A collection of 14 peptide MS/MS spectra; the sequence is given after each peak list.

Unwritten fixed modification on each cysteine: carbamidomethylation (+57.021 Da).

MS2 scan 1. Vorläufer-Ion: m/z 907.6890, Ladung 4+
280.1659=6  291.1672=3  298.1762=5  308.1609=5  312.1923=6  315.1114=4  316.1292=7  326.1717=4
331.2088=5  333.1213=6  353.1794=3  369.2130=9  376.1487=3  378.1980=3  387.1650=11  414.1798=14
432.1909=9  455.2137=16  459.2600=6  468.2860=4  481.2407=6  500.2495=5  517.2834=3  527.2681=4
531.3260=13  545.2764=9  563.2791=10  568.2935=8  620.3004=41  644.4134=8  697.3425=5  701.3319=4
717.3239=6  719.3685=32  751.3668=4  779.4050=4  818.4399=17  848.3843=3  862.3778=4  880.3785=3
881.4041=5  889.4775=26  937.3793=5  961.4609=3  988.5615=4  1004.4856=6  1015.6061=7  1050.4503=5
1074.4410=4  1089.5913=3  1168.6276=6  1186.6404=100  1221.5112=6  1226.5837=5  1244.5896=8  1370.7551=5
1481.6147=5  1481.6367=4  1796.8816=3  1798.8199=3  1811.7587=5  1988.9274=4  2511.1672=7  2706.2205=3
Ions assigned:
| m/z | ion |
|---|---|
| 280.1659 | internal-PTV-18 |
| 291.1672 | y3 |
| 298.1762 | internal-PTV |
| 312.1923 | internal-LPT |
| 315.1114 | b3-18 |
| 316.1292 | internal-WE |
| 333.1213 | b3 |
| 369.2130 | internal-PTVA |
| 378.1980 | y4 |
| 387.1650 | internal-WEA |
| 414.1798 | b4-18 |
| 432.1909 | b4 |
| 500.2495 | internal-LWEA |
| 517.2834 | a5 |
| 527.2681 | b5-18 |
| 545.2764 | b5 |
| 563.2791 | y6 |
| 620.3004 | y7 |
| 717.3239 | b7 |
| 719.3685 | y8 |
| 818.4399 | y9 |
| 862.3778 | b8-18 |
| 880.3785 | b8 |
| 889.4775 | y10 |
| 1089.5913 | y12 |
| 1168.6276 | y13-18 |
| 1186.6404 | y13 |
| 1370.7551 | y15 |
| 1481.6367 | b16 |
| 1811.7587 | b19-18 |
Suggested sequence: ACTVLGDYGGGTGSNAFNSLWEALPTVAVVGGQSSGK [0.90]

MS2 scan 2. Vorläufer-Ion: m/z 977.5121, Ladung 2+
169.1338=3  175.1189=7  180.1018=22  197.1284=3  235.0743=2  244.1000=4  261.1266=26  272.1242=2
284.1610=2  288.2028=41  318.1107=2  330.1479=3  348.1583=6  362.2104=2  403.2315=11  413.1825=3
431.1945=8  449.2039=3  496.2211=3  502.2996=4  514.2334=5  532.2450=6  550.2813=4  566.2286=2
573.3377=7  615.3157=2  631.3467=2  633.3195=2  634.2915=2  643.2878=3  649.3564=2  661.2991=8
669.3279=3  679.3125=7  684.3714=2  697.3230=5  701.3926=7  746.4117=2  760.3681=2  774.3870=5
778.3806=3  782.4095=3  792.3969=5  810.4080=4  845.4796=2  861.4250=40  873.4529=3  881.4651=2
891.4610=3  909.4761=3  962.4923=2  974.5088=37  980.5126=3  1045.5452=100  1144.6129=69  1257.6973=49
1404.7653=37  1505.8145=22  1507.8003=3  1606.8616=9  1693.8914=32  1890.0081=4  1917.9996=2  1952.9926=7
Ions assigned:
| m/z | ion |
|---|---|
| 175.1189 | y1 |
| 197.1284 | b2-64 |
| 235.0743 | internal-M[+15.9949]S |
| 261.1266 | b2 |
| 284.1610 | b3-64 |
| 288.2028 | y2 |
| 330.1479 | b3-18 |
| 348.1583 | b3 |
| 362.2104 | internal-TFL |
| 403.2315 | y3 |
| 431.1945 | b4-18 |
| 449.2039 | b4 |
| 502.2996 | y4 |
| 532.2450 | b5-18 |
| 573.3377 | y5 |
| 633.3195 | b6-64 |
| 669.3279 | a6 |
| 679.3125 | b6-18 |
| 684.3714 | y6-17 |
| 697.3230 | b6 |
| 701.3926 | y6 |
| 746.4117 | b7-64 |
| 782.4095 | a7 |
| 792.3969 | b7-18 |
| 810.4080 | b7 |
| 845.4796 | b8-64 |
| 861.4250 | y7 |
| 891.4610 | b8-18 |
| 909.4761 | b8 |
| 962.4923 | b9-18 |
| 974.5088 | y8 |
| 980.5126 | b9 |
| 1045.5452 | y9 |
| 1144.6129 | y10 |
| 1257.6973 | y11 |
| 1404.7653 | y12 |
| 1505.8145 | y13 |
| 1606.8616 | y14 |
| 1693.8914 | y15 |
Suggested sequence: LM[+15.9949]STTFLVAICQAVDLR [0.99]

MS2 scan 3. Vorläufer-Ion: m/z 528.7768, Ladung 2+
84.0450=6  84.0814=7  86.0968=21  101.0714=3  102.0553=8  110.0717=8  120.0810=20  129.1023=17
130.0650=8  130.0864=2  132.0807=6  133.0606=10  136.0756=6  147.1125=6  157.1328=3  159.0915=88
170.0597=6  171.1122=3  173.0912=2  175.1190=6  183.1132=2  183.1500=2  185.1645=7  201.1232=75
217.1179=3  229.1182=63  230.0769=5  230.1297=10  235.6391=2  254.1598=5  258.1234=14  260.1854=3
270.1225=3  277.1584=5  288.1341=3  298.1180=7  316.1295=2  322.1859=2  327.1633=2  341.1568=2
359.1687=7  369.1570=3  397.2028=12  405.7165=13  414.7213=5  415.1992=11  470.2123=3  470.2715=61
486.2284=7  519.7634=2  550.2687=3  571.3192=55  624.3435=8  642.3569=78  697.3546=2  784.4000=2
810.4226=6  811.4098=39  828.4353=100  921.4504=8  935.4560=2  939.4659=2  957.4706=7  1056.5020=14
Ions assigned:
| m/z | ion |
|---|---|
| 84.0450 | imm E-18 |
| 102.0553 | y1-18 |
| 159.0915 | imm W |
| 173.0912 | internal-AT |
| 201.1232 | a2 |
| 217.1179 | y2 |
| 229.1182 | b2 |
| 230.1297 | internal-WA-28 |
| 235.6391 | y4^2+ |
| 254.1598 | internal-PR |
| 258.1234 | internal-WA |
| 277.1584 | y5-18^2+ |
| 288.1341 | internal-EW-28 |
| 298.1180 | internal-EW-18 |
| 316.1295 | internal-EW |
| 359.1687 | internal-WAT |
| 405.7165 | y7-18^2+ |
| 414.7213 | y7^2+ |
| 415.1992 | b3 |
| 470.2715 | y4 |
| 571.3192 | y5 |
| 624.3435 | y6-18 |
| 642.3569 | y6 |
| 810.4226 | y7-18 |
| 811.4098 | y7-17 |
| 828.4353 | y7 |
| 939.4659 | y8-18 |
| 957.4706 | y8 |
Suggested sequence: VEWATPRPT [0.99]

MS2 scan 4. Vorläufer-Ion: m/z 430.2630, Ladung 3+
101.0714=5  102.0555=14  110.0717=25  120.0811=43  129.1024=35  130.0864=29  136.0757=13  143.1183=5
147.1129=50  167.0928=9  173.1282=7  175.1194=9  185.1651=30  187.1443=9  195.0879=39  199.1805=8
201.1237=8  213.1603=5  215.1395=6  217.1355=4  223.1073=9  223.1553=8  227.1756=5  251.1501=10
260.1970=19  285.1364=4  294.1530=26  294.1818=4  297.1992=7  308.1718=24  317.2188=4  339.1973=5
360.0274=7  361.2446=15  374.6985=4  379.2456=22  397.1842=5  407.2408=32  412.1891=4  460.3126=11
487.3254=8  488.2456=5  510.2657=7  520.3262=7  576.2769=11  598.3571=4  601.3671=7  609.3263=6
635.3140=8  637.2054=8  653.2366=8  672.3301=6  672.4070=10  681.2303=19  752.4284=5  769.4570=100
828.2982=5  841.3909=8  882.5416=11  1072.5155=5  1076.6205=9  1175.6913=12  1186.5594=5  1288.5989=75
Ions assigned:
| m/z | ion |
|---|---|
| 110.0717 | imm H |
| 129.1024 | y1-18 |
| 130.0864 | y1-17 |
| 147.1129 | y1 |
| 185.1651 | a2 |
| 187.1443 | y3^2+ |
| 213.1603 | b2 |
| 260.1970 | y2 |
| 308.1718 | internal-GHI |
| 379.2456 | a4 |
| 397.1842 | internal-PANN |
| 407.2408 | b4 |
| 487.3254 | y4 |
| 510.2657 | internal-PANNL |
| 520.3262 | b5 |
| 601.3671 | y5 |
| 672.4070 | y6 |
| 752.4284 | y7-17 |
| 769.4570 | y7 |
| 882.5416 | y8 |
| 1076.6205 | y10 |
| 1175.6913 | y11 |
Suggested sequence: LVGHIPANNLLK [0.99]

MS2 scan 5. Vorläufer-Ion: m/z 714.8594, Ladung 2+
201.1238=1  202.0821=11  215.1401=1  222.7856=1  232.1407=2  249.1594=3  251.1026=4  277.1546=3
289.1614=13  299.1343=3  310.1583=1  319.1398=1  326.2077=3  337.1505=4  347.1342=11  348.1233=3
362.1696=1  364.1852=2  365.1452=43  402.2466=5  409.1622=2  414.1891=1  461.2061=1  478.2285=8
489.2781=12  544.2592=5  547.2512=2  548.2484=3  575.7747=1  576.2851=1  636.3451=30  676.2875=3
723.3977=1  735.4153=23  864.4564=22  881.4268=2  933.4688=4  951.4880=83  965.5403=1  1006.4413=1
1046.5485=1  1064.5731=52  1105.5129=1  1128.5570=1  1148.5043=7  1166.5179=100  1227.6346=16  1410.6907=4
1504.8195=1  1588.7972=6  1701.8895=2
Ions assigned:
| m/z | ion |
|---|---|
| 201.1238 | internal-LS |
| 202.0821 | b2 |
| 232.1407 | y2 |
| 249.1594 | internal-YL-28 |
| 251.1026 | internal-SY |
| 277.1546 | internal-YL |
| 289.1614 | y3 |
| 337.1505 | a3 |
| 347.1342 | b3-18 |
| 364.1852 | internal-SYL |
| 365.1452 | b3 |
| 402.2466 | y4 |
| 461.2061 | b4-17 |
| 478.2285 | b4 |
| 489.2781 | y5 |
| 547.2512 | b5-18 |
| 636.3451 | y6 |
| 676.2875 | b6-18 |
| 735.4153 | y7 |
| 864.4564 | y8 |
| 951.4880 | y9 |
| 1064.5731 | y10 |
| 1227.6346 | y11 |
Suggested sequence: NSYLSEVFSIGGR [0.99]

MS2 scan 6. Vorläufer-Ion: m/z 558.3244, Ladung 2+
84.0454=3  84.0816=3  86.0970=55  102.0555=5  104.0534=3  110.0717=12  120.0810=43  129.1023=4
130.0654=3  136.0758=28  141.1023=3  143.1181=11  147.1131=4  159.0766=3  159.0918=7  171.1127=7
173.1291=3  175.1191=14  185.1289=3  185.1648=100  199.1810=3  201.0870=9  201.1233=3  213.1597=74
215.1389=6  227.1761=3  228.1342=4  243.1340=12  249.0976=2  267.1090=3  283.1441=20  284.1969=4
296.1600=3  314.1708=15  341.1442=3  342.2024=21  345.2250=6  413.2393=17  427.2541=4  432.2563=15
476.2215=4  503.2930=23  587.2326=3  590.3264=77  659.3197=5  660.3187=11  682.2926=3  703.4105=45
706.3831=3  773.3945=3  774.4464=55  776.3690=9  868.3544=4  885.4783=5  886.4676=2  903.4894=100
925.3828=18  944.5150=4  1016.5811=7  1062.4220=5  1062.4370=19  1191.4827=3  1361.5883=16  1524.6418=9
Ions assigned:
| m/z | ion |
|---|---|
| 84.0454 | imm E-18 |
| 86.0970 | imm L/I |
| 102.0555 | imm E |
| 143.1181 | internal-GL-28 |
| 159.0766 | internal-SA |
| 171.1127 | internal-GL |
| 173.1291 | internal-LS-28 |
| 175.1191 | y1 |
| 185.1289 | internal-AL |
| 185.1648 | a2 |
| 201.0870 | internal-EA |
| 201.1233 | internal-LS |
| 213.1597 | b2 |
| 215.1389 | internal-LE-28 |
| 243.1340 | internal-LE |
| 296.1600 | internal-LEA-18 |
| 314.1708 | internal-LEA |
| 342.2024 | b3 |
| 345.2250 | y3 |
| 413.2393 | b4 |
| 427.2541 | internal-LEAL |
| 432.2563 | y4 |
| 503.2930 | y5 |
| 590.3264 | y6 |
| 703.4105 | y7 |
| 774.4464 | y8 |
| 885.4783 | y9-18 |
| 886.4676 | y9-17 |
| 903.4894 | y9 |
| 1016.5811 | y10 |
Suggested sequence: VLEALSASGLR [0.99]

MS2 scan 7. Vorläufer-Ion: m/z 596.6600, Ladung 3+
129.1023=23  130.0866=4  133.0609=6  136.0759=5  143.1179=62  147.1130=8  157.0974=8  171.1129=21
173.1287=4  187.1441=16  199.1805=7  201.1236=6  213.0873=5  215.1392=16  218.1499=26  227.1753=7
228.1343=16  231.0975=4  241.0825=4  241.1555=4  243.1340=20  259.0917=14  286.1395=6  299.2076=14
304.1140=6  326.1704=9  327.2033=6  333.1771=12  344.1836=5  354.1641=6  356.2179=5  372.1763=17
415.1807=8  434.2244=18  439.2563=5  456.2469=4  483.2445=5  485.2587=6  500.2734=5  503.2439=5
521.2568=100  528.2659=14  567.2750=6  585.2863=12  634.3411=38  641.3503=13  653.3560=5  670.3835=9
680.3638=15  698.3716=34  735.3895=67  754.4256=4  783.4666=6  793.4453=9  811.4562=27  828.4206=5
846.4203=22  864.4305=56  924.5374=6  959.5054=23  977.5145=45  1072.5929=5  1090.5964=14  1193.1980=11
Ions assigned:
| m/z | ion |
|---|---|
| 129.1023 | y1-18 |
| 130.0866 | y1-17 |
| 143.1179 | a2 |
| 147.1130 | y1 |
| 157.0974 | internal-GV |
| 171.1129 | b2 |
| 187.1441 | internal-TI-28 |
| 199.1805 | internal-LI-28 |
| 201.1236 | y2-17 |
| 213.0873 | internal-ET-18 |
| 215.1392 | internal-TI |
| 218.1499 | y2 |
| 227.1753 | internal-LI |
| 228.1343 | b3 |
| 231.0975 | internal-ET |
| 241.0825 | internal-EE-18 |
| 243.1340 | internal-EL |
| 259.0917 | internal-EE |
| 286.1395 | internal-GVE |
| 299.2076 | a4 |
| 304.1140 | internal-STD |
| 326.1704 | internal-LET-18 |
| 327.2033 | b4 |
| 333.1771 | y3 |
| 344.1836 | internal-LET |
| 354.1641 | internal-EEL-18 |
| 356.2179 | internal-ELI |
| 372.1763 | internal-EEL |
| 415.1807 | internal-GVEE |
| 434.2244 | y4 |
| 456.2469 | b5 |
| 485.2587 | internal-EELI |
| 503.2439 | y5-18 |
| 521.2568 | y5 |
| 567.2750 | b6-18 |
| 585.2863 | b6 |
| 634.3411 | y6 |
| 680.3638 | b7-18 |
| 698.3716 | b7 |
| 735.3895 | y7 |
| 783.4666 | a8 |
| 793.4453 | b8-18 |
| 811.4562 | b8 |
| 846.4203 | y8-18 |
| 864.4305 | y8 |
| 924.5374 | b9 |
| 959.5054 | y9-18 |
| 977.5145 | y9 |
| 1072.5929 | y10-18 |
| 1090.5964 | y10 |
Suggested sequence: GLGVEELILETISTDAK [0.99]

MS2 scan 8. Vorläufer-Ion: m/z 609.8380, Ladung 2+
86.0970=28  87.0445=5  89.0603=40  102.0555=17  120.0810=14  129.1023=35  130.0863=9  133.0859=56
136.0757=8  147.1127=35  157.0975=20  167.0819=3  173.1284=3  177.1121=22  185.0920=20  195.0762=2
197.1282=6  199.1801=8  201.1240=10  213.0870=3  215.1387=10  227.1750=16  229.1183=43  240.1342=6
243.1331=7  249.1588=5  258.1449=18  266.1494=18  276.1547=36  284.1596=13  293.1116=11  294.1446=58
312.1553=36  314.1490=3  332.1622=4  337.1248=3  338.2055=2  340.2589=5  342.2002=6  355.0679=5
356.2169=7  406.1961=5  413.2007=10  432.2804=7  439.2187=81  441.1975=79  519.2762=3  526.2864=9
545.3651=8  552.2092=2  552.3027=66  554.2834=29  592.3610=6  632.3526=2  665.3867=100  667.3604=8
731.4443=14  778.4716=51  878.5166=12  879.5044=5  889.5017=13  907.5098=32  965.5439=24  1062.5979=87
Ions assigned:
| m/z | ion |
|---|---|
| 86.0970 | imm L/I |
| 102.0555 | imm E |
| 129.1023 | y1-18 |
| 130.0863 | y1-17 |
| 136.0757 | imm Y |
| 147.1127 | y1 |
| 173.1284 | internal-TV-28 |
| 185.0920 | a2 |
| 195.0762 | b2-18 |
| 199.1801 | internal-II-28 |
| 201.1240 | internal-TV |
| 213.0870 | b2 |
| 215.1387 | internal-EI-28 |
| 227.1750 | internal-II |
| 229.1183 | internal-VE |
| 243.1331 | internal-EI |
| 258.1449 | y2-18 |
| 276.1547 | y2 |
| 284.1596 | a3 |
| 293.1116 | internal-YE |
| 294.1446 | b3-18 |
| 312.1553 | b3 |
| 338.2055 | internal-EII-18 |
| 340.2589 | internal-III |
| 342.2002 | internal-VEI |
| 356.2169 | internal-EII |
| 406.1961 | internal-IYE |
| 413.2007 | a4 |
| 439.2187 | y3 |
| 441.1975 | b4 |
| 526.2864 | a5 |
| 552.3027 | y4 |
| 554.2834 | b5 |
| 665.3867 | y5 |
| 667.3604 | b6 |
| 778.4716 | y6 |
| 889.5017 | y7-18 |
| 907.5098 | y7 |
Suggested sequence: [-17.0265]-QTVEIIIYEK [0.90]

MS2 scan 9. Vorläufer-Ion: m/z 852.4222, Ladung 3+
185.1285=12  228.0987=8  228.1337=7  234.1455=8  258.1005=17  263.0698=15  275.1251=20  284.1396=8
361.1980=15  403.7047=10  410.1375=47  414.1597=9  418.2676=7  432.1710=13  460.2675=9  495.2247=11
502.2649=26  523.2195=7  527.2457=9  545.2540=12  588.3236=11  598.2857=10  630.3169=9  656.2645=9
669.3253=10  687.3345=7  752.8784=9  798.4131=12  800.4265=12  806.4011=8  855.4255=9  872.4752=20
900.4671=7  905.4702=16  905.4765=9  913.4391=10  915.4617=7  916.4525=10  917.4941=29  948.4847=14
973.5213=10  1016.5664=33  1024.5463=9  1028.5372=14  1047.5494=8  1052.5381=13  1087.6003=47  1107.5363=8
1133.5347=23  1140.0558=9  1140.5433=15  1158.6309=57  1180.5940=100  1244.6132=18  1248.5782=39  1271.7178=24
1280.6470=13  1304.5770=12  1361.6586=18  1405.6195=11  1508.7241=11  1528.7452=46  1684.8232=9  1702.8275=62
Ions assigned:
| m/z | ion |
|---|---|
| 361.1980 | y2 |
| 460.2675 | y3 |
| 588.3236 | y4 |
| 798.4131 | y6-17 |
| 872.4752 | y7 |
| 948.4847 | b9 |
| 973.5213 | y8 |
| 1047.5494 | b10 |
| 1133.5347 | y9 |
| 1248.5782 | y10 |
| 1361.6586 | y11 |
| 1508.7241 | y12 |
Suggested sequence: AAPPKEEPQVFIDCTGNLQVWR [0.90]

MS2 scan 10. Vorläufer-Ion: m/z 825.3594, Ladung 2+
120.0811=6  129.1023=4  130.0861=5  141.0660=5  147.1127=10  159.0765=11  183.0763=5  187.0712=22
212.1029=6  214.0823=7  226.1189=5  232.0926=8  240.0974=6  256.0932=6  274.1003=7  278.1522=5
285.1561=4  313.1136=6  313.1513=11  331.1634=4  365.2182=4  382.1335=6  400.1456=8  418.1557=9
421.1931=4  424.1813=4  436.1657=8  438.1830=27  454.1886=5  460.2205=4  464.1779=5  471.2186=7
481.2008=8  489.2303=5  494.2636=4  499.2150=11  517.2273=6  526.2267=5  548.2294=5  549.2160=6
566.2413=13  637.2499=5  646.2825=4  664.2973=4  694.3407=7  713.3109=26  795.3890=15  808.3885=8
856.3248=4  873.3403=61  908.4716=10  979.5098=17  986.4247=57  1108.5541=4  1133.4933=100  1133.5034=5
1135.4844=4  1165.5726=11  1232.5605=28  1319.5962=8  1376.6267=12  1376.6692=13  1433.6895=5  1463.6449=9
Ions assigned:
| m/z | ion |
|---|---|
| 120.0811 | imm F |
| 129.1023 | y1-18 |
| 130.0861 | y1-17 |
| 147.1127 | y1 |
| 159.0765 | a2 |
| 187.0712 | b2 |
| 214.0823 | internal-SGS-18 |
| 232.0926 | internal-SGS |
| 256.0932 | b3-18 |
| 274.1003 | b3 |
| 278.1522 | y2 |
| 313.1136 | b4-18 |
| 331.1634 | internal-SGSV |
| 400.1456 | b5-18 |
| 418.1557 | b5 |
| 421.1931 | internal-FLC |
| 436.1657 | internal-CFQ |
| 438.1830 | y3 |
| 489.2303 | a6 |
| 499.2150 | b6-18 |
| 517.2273 | b6 |
| 548.2294 | y4-18 |
| 549.2160 | y4-17 |
| 566.2413 | y4 |
| 646.2825 | b7-18 |
| 664.2973 | b7 |
| 713.3109 | y5 |
| 873.3403 | y6 |
| 986.4247 | y7 |
| 1133.4933 | y8 |
| 1232.5605 | y9 |
| 1319.5962 | y10 |
| 1376.6267 | y11 |
| 1463.6449 | y12 |
Suggested sequence: GESGSVFLCFQCMK [0.99]

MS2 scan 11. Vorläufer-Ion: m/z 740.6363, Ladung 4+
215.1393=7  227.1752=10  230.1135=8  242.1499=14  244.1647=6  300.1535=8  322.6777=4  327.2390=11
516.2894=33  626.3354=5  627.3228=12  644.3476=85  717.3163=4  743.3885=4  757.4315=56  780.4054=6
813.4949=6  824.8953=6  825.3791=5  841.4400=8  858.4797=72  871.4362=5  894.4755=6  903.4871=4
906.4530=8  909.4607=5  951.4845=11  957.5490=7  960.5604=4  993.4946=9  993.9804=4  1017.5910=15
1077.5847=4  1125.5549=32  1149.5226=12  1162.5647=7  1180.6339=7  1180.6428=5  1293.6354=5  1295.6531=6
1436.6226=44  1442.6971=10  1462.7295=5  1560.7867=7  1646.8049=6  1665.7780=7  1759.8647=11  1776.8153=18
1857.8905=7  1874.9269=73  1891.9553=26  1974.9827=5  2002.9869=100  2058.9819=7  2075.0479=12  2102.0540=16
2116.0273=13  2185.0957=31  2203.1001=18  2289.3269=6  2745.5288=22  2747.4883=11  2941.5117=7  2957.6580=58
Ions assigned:
| m/z | ion |
|---|---|
| 215.1393 | internal-TI |
| 227.1752 | b2 |
| 242.1499 | internal-IQ |
| 322.6777 | y5^2+ |
| 516.2894 | y4 |
| 627.3228 | y5-17 |
| 644.3476 | y5 |
| 743.3885 | b7 |
| 757.4315 | y6 |
| 858.4797 | y7 |
| 906.4530 | b8 |
| 957.5490 | y8 |
| 1162.5647 | b10 |
| 1646.8049 | b14 |
| 1857.8905 | b16-17 |
| 1874.9269 | b16 |
| 1974.9827 | a17 |
| 2002.9869 | b17 |
| 2102.0540 | b18 |
| 2185.0957 | b19-18 |
| 2203.1001 | b19 |
Suggested sequence: LLSDKDAYQQFLHSLDQVTIQNNIR [0.99]

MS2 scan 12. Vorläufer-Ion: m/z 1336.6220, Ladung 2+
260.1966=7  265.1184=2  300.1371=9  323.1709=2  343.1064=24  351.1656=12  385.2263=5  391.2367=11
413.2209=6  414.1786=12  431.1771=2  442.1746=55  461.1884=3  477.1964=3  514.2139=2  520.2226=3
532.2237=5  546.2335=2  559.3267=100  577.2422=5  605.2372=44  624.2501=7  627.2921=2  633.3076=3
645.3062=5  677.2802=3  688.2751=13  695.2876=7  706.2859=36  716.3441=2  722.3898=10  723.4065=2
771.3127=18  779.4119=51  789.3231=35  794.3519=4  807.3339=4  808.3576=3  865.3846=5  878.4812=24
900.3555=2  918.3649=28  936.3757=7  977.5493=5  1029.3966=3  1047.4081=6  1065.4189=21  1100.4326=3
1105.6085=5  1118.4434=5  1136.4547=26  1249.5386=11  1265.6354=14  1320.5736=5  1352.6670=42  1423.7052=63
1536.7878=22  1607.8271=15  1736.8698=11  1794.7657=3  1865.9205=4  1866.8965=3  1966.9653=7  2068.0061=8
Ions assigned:
| m/z | ion |
|---|---|
| 260.1966 | y2 |
| 265.1184 | internal-YT |
| 300.1371 | internal-PAM |
| 343.1064 | b3 |
| 391.2367 | y3 |
| 413.2209 | internal-PAMI |
| 414.1786 | a4 |
| 431.1771 | internal-TEEA |
| 442.1746 | b4 |
| 461.1884 | internal-TTEE |
| 559.3267 | y5 |
| 577.2422 | a5 |
| 605.2372 | b5 |
| 688.2751 | b6-18 |
| 706.2859 | b6 |
| 722.3898 | y6 |
| 779.4119 | y7 |
| 789.3231 | b7-18 |
| 807.3339 | b7 |
| 878.4812 | y8 |
| 918.3649 | b8-18 |
| 936.3757 | b8 |
| 977.5493 | y9 |
| 1047.4081 | b9-18 |
| 1065.4189 | b9 |
| 1105.6085 | y10 |
| 1118.4434 | b10-18 |
| 1136.4547 | b10 |
| 1249.5386 | b11 |
| 1265.6354 | y11 |
| 1320.5736 | b12 |
| 1352.6670 | y12 |
| 1423.7052 | y13 |
| 1536.7878 | y14 |
| 1607.8271 | y15 |
| 1736.8698 | y16 |
| 1794.7657 | b16 |
| 1865.9205 | y17 |
| 1966.9653 | y18 |
| 2068.0061 | y19 |
Suggested sequence: [-17.0265]-QACVYTTEEAIASCQVVGYPAMIK [0.99]

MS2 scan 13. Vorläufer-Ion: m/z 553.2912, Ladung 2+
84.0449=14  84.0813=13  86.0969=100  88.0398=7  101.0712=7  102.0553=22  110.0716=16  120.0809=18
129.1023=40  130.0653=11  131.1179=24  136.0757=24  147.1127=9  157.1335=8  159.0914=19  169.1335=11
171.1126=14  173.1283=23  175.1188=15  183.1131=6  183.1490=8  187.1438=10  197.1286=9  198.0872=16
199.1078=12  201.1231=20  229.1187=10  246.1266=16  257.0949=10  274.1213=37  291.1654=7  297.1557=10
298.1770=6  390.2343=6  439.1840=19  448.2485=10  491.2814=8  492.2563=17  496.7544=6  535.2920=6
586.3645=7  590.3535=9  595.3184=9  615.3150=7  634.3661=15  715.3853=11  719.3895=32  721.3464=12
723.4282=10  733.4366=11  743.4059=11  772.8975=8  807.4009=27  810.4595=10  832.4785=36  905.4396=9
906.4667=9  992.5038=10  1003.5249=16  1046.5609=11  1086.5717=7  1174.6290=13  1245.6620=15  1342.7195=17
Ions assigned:
| m/z | ion |
|---|---|
| 84.0449 | imm E-18 |
| 84.0813 | imm K-17 |
| 86.0969 | imm L/I |
| 102.0553 | imm E |
| 129.1023 | y1-18 |
| 147.1127 | y1 |
| 246.1266 | a2 |
| 274.1213 | b2 |
| 291.1654 | y3 |
| 390.2343 | y4 |
| 491.2814 | y5 |
| 496.7544 | y9^2+ |
| 590.3535 | y6 |
| 615.3150 | b5 |
| 719.3895 | y7 |
| 832.4785 | y8 |
| 992.5038 | y9 |
Suggested sequence: LCIEVTVGSK [0.90]

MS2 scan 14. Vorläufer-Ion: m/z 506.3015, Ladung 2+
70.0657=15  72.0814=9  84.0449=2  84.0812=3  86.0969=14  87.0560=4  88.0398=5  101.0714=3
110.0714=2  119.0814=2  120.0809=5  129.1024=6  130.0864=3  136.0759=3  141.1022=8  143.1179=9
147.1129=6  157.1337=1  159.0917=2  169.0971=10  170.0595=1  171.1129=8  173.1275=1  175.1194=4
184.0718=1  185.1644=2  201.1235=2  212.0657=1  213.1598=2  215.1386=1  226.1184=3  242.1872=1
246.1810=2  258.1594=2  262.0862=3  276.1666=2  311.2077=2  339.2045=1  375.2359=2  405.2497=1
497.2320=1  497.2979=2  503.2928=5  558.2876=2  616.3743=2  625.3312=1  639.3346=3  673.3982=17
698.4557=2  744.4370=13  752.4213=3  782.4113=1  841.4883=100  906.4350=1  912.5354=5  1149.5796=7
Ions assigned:
| m/z | ion |
|---|---|
| 70.0657 | imm P |
| 72.0814 | imm V |
| 84.0449 | imm Q-17 |
| 86.0969 | imm L/I |
| 101.0714 | imm Q |
| 141.1022 | internal-AP-28 |
| 143.1179 | a2 |
| 169.0971 | internal-AP |
| 171.1129 | b2 |
| 173.1275 | internal-VT-28 |
| 175.1194 | y1 |
| 201.1235 | internal-VT |
| 226.1184 | internal-PAG |
| 258.1594 | y2-18 |
| 276.1666 | y2 |
| 311.2077 | a4 |
| 339.2045 | b4 |
| 375.2359 | y3 |
| 497.2979 | precursor-18^2+ |
| 503.2928 | y4 |
| 616.3743 | y5 |
| 673.3982 | y6 |
| 744.4370 | y7 |
| 841.4883 | y8 |
| 912.5354 | y9 |
Suggested sequence: VAPAGLQVTR [0.99]

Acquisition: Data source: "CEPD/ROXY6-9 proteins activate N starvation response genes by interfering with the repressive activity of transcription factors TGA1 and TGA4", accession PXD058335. Derived from Arabidopsis thaliana. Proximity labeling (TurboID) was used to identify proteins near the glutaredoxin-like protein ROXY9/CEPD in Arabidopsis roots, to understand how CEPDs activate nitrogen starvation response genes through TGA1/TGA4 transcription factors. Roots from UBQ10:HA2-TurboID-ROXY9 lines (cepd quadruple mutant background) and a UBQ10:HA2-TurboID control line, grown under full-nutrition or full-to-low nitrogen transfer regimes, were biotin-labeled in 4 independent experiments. Protease for the digest: trypsin. The instrument was Q Exactive HF. Processing: isotope clusters collapsed and converted to charge 1; other peaks left as measured.